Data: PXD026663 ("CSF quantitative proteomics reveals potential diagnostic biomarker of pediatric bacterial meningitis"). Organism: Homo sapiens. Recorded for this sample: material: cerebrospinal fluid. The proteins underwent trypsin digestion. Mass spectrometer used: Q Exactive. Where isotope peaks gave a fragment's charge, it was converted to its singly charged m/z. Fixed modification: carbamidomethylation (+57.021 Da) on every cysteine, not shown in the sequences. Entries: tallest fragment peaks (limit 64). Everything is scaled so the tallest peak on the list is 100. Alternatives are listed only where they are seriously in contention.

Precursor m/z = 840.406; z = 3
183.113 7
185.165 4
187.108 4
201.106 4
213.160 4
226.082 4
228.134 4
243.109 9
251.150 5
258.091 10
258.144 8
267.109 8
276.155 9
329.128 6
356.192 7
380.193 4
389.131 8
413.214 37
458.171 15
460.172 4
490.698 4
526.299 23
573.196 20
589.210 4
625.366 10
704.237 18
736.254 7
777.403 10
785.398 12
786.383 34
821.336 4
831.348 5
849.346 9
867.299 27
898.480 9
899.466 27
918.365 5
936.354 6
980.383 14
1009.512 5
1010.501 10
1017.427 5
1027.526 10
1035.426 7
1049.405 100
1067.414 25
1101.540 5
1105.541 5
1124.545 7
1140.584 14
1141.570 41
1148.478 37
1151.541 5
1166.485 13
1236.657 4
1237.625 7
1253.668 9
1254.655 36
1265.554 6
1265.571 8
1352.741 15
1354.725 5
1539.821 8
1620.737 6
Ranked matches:
1. MPCAEDYLSVVLNQ[Deamidated]LCVLHEK (favoured)
2. PMCAEDYLSVVLNQ[Deamidated]LCVLHEK (outside chance)
These differ by one swap of neighbours.
Observed mass: 2518.196 Da
Matched peaks for the leading candidate:
internal-VL-28	185.165
internal-SV	187.108
a2	201.106
internal-VL	213.160
internal-LN	228.134
internal-LH	251.150
internal-PC	258.091
y2-18	258.144
internal-HE	267.109
y2	276.155
internal-PCA	329.128
internal-LHE	380.193
b3	389.131
y3	413.214
internal-PCAE	458.171
b4	460.172
y4	526.299
internal-PCAED	573.196
b5	589.210
y5	625.366
b6	704.237
y6	785.398
b7	867.299
y7	898.480
b8	980.383
y8-18	1009.512
y8-17	1010.501
y8	1027.526
b9-18	1049.405
b9	1067.414
y9-17	1124.545
y9	1141.570
b10-18	1148.478
b10	1166.485
y10-17	1237.625
y10	1254.655
b11	1265.554
y13	1539.821